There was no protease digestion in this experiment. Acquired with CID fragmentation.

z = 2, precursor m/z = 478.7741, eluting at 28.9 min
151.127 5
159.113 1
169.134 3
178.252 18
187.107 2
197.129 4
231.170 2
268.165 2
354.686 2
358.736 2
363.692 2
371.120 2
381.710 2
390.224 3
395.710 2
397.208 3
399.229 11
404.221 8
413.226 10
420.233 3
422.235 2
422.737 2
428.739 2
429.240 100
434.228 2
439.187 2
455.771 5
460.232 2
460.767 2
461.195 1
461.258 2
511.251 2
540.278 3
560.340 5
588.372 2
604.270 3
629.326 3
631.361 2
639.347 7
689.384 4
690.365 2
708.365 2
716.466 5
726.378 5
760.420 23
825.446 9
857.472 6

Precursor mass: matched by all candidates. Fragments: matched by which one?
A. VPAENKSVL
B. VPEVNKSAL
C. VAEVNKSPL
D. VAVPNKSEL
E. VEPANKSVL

Answer: A

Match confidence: 99%
Annotation: y2 +VL at 231.170, y5 +NKS at 560.340, y6 +E at 689.384, y7 +A at 760.420, y8 +P at 857.472, y8 2+ at 429.240, b2 +VP at 197.129, b3 +A at 268.165, b4 +E at 397.208, b5 +N at 511.251, b6 +K at 639.347, b7 +S at 726.378, b7 2+ at 363.692, b8 +V at 825.446, b8 2+ at 413.226, y8-H2O 2+ at 420.233, b7-H2O at 708.365, b7-H2O 2+ at 354.686, b8-H2O 2+ at 404.221, a2 at 169.134, internal SV-CO at 159.113, internal SV at 187.107, internal PAENK at 540.278